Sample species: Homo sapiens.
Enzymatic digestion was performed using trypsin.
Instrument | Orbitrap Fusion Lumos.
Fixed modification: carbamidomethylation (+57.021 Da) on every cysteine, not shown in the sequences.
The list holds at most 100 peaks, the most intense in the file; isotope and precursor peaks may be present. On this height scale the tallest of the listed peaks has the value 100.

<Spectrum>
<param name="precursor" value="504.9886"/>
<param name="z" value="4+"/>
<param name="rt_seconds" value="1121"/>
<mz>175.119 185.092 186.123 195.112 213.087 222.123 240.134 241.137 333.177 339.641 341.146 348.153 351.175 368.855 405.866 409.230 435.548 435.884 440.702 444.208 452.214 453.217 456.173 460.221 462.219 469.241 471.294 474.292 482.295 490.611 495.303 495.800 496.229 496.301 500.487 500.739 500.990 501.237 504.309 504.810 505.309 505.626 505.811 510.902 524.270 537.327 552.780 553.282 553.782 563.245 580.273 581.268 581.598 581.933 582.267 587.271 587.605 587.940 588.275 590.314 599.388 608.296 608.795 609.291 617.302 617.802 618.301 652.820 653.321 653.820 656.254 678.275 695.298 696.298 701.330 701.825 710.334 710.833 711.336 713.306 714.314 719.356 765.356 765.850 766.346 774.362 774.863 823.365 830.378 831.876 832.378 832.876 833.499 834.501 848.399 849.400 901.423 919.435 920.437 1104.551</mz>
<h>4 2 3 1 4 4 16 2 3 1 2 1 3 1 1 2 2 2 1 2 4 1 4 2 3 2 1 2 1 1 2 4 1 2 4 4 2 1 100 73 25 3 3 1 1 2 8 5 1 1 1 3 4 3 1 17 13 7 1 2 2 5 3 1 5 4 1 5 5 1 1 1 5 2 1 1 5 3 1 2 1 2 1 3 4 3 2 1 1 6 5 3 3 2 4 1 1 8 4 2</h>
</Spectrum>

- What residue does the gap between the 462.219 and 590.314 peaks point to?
  The distance between the peaks is 128.095, which fits the residue mass of lysine (K), 128.095.

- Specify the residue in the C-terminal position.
  Lysine, written K.

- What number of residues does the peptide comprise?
  The peptide has 18 residues.

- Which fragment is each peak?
  * 185.092 = internal-PD-CO
* 186.123 = internal-GK
* 213.087 = internal-PD
* 240.134 = b2-H2O
* 241.137 = b2-H2O 13C
* 333.177 = y3
* 341.146 = internal-PDQ
* 348.153 = b6-H2O(2+)
* 351.175 = y6-H2O(2+)
* 368.855 = y10(3+)
* 435.548 = y12(3+)
* 435.884 = y12(3+) 13C
* 440.702 = y16(4+)
* 444.208 = y4-H2O
* 452.214 = b4-H2O
* 453.217 = b4-H2O 13C
* 456.173 = internal-PDQD
* 460.221 = y8(2+)
* 462.219 = y4
* 469.241 = internal-KPDQ
* 500.487 = parent-H2O(4+)
* 500.739 = parent-H2O(4+) 13C
* 500.990 = parent-H2O(4+) 13C2
* 501.237 = parent-H2O(4+) 13C3
* 524.270 = y9(2+)
* 552.780 = y10(2+)
* 553.282 = y10(2+) 13C
* 553.782 = y10(2+) 13C2
* 580.273 = b5-H2O
* 581.268 = b16(3+)
* 581.598 = b16(3+) 13C
* 581.933 = b16(3+) 13C2
* 582.267 = b16(3+) 13C3
* 587.271 = y16(3+)
* 587.605 = y16(3+) 13C
* 587.940 = y16(3+) 13C2
* 588.275 = y16(3+) 13C3
* 590.314 = y5
* 608.296 = y11-H2O(2+)
* 608.795 = y11-H2O(2+) 13C
* 609.291 = y11-H2O(2+) 13C2
* 617.302 = y11(2+)
* 617.802 = y11(2+) 13C
* 618.301 = y11(2+) 13C2
* 652.820 = y12(2+)
* 653.321 = y12(2+) 13C
* 653.820 = y12(2+) 13C2
* 656.254 = internal-PDQDAE
* 695.298 = b6-H2O
* 696.298 = b6-H2O 13C
* 701.330 = y13-H2O(2+)
* 710.334 = y13(2+)
* 710.833 = y13(2+) 13C
* 711.336 = y13(2+) 13C2
* 713.306 = b6
* 714.314 = b6 13C
* 719.356 = y6
* 765.356 = y14-H2O(2+)
* 765.850 = y14-NH3(2+)
* 766.346 = y14-NH3(2+) 13C
* 774.362 = y14(2+)
* 774.863 = y14(2+) 13C
* 823.365 = y15-NH3(2+)
* 831.876 = y15(2+)
* 832.378 = y15(2+) 13C
* 832.876 = y15(2+) 13C2
* 848.399 = y7
* 849.400 = y7 13C
* 901.423 = y8-H2O
* 919.435 = y8
* 920.437 = y8 13C
* 1104.551 = y10

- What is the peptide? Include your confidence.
  EKPDQDAEGKAEEKEGEK (prob. 99%)